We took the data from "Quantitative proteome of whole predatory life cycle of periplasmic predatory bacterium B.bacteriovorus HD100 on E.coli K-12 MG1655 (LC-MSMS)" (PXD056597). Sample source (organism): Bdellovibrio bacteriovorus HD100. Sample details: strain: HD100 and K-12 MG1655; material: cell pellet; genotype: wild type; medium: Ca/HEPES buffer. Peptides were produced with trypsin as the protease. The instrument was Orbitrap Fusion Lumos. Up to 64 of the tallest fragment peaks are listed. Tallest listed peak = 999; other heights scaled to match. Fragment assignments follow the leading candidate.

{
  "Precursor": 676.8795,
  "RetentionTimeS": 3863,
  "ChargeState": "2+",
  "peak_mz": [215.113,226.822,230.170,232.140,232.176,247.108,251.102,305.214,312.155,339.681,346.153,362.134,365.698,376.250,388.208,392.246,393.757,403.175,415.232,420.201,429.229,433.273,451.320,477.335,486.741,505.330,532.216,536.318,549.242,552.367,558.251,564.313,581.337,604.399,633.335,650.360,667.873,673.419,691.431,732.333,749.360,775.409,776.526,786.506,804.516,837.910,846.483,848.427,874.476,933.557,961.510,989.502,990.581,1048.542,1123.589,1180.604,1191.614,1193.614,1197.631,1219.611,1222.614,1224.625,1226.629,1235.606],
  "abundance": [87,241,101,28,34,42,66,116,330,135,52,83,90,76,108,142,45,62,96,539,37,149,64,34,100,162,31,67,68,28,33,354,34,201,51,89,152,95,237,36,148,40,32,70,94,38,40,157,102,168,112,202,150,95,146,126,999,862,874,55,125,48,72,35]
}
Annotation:
232.140: y2 +GR
420.201: y4 +GM
549.242: y5 +E
749.360: y7 +SI
848.427: y8 +V
961.510: y9 +I
392.246: b1 +[TMTpro]-S
505.330: b2 +I
604.399: b3 +V
691.431: b4 +S
804.516: b5 +I
933.557: b6 +E
990.581: b7 +G
215.113: y2-NH3
346.153: y3-NH3
403.175: y4-NH3
532.216: y5-NH3
732.333: y7-NH3
673.419: b4-H2O
786.506: b5-H2O
477.335: a2
667.873: precursor-H2O++
305.214: intact tag
Candidate sequences: {"[TMTpro]-SIVSIEGMGR": 0.99}
PTMs: a TMTpro tag on the N-terminus; Formula: C51[13C]7H102N14[15N]2O18S; Matched intensity: 32%; Order not shown by the fragments: G9-R10